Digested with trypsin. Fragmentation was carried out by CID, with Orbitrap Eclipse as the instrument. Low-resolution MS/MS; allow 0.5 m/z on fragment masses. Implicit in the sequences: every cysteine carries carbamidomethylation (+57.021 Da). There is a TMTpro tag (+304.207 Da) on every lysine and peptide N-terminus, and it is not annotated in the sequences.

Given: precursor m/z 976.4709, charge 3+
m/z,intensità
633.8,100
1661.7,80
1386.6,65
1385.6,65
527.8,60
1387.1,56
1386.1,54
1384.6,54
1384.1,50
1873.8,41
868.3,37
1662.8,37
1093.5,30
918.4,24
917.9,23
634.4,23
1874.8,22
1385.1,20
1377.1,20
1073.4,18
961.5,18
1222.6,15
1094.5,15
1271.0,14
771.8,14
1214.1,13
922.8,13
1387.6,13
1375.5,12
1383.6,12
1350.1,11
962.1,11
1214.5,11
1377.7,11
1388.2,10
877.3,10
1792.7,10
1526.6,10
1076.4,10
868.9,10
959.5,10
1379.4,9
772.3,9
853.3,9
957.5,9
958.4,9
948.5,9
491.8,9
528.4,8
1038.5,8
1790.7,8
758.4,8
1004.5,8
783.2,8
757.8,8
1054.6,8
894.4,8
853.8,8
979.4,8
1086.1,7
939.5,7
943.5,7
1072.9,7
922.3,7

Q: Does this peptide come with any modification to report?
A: Modifications to report: none.

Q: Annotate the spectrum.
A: b6++ at 527.8; b8++ at 633.8; y6 at 758.4; b10++ at 771.8; b4 at 783.2; b11++ at 853.3; b12++ at 918.4; b5 at 939.5; y8-NH3 at 961.5; b14++ at 1004.5; b6 at 1054.6; y17++ at 1073.4; y9-NH3 or b15-H2O++ at 1076.4; y9 at 1093.5; y9 isotope at 1094.5; b17++ at 1214.1; y10 at 1222.6; b18++ at 1271.0; b20++ at 1377.1; y11 at 1385.6; y13 at 1661.7; y13 isotope at 1662.8; y15 at 1873.8; y15 isotope at 1874.8

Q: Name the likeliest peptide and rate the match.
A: TTFERDPDLYYEDGYQELVNR
Estimated confidence: 99%